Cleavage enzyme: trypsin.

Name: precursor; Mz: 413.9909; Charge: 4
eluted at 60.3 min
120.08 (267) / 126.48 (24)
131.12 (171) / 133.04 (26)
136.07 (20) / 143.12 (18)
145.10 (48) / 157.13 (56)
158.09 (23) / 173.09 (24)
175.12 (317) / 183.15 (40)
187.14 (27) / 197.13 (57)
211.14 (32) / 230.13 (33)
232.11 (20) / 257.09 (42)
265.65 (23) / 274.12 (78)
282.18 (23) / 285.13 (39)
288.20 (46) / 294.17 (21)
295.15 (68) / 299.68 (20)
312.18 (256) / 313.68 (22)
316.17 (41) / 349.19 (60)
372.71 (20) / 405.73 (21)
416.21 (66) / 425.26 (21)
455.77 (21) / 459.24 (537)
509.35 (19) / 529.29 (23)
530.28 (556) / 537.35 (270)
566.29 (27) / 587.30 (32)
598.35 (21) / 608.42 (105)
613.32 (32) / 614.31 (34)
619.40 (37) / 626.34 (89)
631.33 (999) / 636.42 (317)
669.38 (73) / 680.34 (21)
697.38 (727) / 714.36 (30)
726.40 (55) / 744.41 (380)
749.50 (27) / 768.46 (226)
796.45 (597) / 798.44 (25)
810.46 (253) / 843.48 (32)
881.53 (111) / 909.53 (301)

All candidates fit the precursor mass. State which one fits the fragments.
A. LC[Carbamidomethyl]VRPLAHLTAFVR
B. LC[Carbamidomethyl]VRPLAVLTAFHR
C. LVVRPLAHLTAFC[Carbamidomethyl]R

B fits best.

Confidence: good
Other contenders: LC[Carbamidomethyl]VRPALVLTAFHR - speculative
Ions assigned, taking the likeliest candidate: 175.12 [y(1)], 312.18 [y(2)], 459.24 [y(3)], 230.13 [y(3)++], 530.28 [y(4)], 265.65 [y(4)++], 631.33 [y(5)], 316.17 [y(5)++], 744.41 [y(6)], 372.71 [y(6)++], 843.48 [y(7)], 274.12 [b(2)], 529.29 [b(4)], 626.34 [b(5)], 313.68 [b(5)++], 810.46 [b(7)], 405.73 [b(7)++], 909.53 [b(8)], 158.09 [y(1)-NH3], 294.17 [y(2)-H2O], 295.15 [y(2)-NH3], 613.32 [y(5)-H2O], 614.31 [y(5)-NH3], 726.40 [y(6)-H2O], 598.35 [a(5)], 145.10 [internal-TA-CO], 173.09 [internal-TA], 183.15 [internal-PL-CO], 211.14 [internal-PL], 282.18 [internal-PLA], 285.13 [internal-FH], 416.21 [internal-C[Carbamidomethyl]VR], 120.08 [imm F], 133.04 [imm C(cam)]